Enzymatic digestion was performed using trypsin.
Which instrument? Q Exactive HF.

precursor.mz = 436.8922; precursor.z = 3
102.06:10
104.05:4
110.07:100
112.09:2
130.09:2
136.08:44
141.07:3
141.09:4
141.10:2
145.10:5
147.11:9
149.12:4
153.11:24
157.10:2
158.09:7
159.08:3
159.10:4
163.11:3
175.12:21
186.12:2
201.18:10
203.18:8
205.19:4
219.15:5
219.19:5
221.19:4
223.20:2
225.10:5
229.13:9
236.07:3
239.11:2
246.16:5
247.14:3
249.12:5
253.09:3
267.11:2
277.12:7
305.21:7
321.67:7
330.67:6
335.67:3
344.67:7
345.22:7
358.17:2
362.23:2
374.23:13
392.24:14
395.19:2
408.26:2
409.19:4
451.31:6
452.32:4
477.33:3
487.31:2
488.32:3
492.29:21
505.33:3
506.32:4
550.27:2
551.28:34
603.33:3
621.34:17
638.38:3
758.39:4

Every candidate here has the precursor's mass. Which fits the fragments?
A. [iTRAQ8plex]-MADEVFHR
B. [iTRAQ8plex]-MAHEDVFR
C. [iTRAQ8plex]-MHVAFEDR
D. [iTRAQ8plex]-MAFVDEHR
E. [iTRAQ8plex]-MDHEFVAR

(E)
Match counts for b and y ions: 1 for A, 1 for B, 1 for C, 1 for D and 9 for E.

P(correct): 99%
Assignments: y1 = 175.12, y2 = 246.16, y3 = 345.22, y4 = 492.29, y5 = 621.34, y6 = 758.39, b2 = 551.28, b3(2+) = 344.67, b4(2+) = 409.19, y1-NH3 = 158.09, y2-NH3 = 229.13, y5-H2O = 603.33, b3-H2O(2+) = 335.67, a1 = 408.26, int. FV-CO = 219.15, int. DH-CO = 225.10, int. HE-CO = 239.11, int. FV = 247.14, int. EF-CO = 249.12, int. DH = 253.09, int. HE = 267.11, int. EF = 277.12, Imm-E = 102.06, Imm-M = 104.05, Imm-H = 110.07, Imm-R-NH3 = 112.09